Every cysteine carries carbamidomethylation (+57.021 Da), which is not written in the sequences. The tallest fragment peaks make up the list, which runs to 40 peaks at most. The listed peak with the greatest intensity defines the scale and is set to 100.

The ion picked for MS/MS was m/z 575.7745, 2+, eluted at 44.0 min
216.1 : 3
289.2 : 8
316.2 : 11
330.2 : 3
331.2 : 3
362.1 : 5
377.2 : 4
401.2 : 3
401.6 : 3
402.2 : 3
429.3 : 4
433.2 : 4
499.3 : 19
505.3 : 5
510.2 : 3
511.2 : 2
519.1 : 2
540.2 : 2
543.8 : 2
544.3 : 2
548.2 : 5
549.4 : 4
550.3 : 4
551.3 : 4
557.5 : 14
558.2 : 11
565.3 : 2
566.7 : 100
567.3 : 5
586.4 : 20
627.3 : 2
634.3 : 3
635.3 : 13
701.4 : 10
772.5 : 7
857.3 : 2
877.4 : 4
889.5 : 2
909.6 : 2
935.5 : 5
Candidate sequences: {"QSYADSPLGGR": "99%"}
Modified residues: none; Chemical formula: C48H75N15O18; Error: -6.1 ppm; Matched intensity: 66%; Bonds covered: 6 of 10; Protein match: Pyruvate kinase (AB1Y20_006567, A0AB34IXT3); Residues: 98-108; Order taken from the database: Q1-S2, P7-L8, G9-R11
Ions assigned: 566.7 is precursor-H2O++, 586.4 is y6, 499.3 is y5, 635.3 is b6-NH3, 701.4 is y7, 289.2 is y3, 772.5 is y8, 548.2 is b5-NH3, 362.1 is b3-NH3, 935.5 is y9, 433.2 is b4-NH3, 634.3 is b6-H2O, 216.1 is b2, 565.3 is b5

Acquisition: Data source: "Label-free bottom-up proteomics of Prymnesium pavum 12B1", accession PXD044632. Sample source (organism): Prymnesium parvum. Experimental condition: strain: 12B1; material: lyophilized cell pellet; extract: tryptic peptides (urea/SDS lysate). The proteins had been digested by trypsin. Recorded with CID fragmentation (instrument: Orbitrap Fusion). Fragment masses are of low resolution, good to about 0.5 m/z.